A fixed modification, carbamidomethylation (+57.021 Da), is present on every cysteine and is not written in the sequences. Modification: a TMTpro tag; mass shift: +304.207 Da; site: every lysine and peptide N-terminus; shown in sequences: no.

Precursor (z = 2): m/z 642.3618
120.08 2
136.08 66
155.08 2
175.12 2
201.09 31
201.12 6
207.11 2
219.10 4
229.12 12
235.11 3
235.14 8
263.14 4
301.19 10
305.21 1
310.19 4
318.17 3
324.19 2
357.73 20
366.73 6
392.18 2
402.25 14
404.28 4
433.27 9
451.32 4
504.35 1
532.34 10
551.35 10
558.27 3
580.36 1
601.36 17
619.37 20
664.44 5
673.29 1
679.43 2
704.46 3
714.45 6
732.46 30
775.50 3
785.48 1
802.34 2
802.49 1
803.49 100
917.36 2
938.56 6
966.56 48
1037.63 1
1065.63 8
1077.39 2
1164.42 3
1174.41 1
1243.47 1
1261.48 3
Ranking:
  QVSLAYVEA: 0.99
Theoretical neutral mass: 1282.7094 Da; Precursor error: -0.2 ppm; Share of listed intensity explained: 79%; Bonds covered: 7 of 8; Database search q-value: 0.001; From protein: Glycerol-3-phosphate dehydrogenase, mitochondrial (Gpd2, Q64521); Residues: 34-42; Organism: Mus musculus; Specificity: one end was not made by the enzyme; Stretches of unproven order: E8-A9
Interpreted peaks: 136.08 (imm Y), 201.09 (y2-H2O), 201.12 (int(SL)), 207.11 (int(AY-CO)), 219.10 (y2), 229.12 (int(VE)), 235.11 (int(AY)), 235.14 (int(YV-CO)), 263.14 (int(YV)), 305.21 (intact tag), 318.17 (y3), 392.18 (int(YVE)), 433.27 (b1), 504.35 (a2), 532.34 (b2), 601.36 (b3-H2O), 619.37 (b3), 704.46 (a4), 714.45 (b4-H2O), 732.46 (b4), 775.50 (a5), 785.48 (b5-H2O), 803.49 (b5), 938.56 (a6), 966.56 (b6), 1037.63 (a7), 1065.63 (b7)

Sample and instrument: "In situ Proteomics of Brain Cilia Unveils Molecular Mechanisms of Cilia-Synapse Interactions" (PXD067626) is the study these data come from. In terms of species, the sample is from Mus musculus. Conditions of this sample: extract: streptavidin-enriched biotinylated proteins; fraction: fraction 4. The proteins underwent trypsin digestion. Note that fragmentation was by HCD.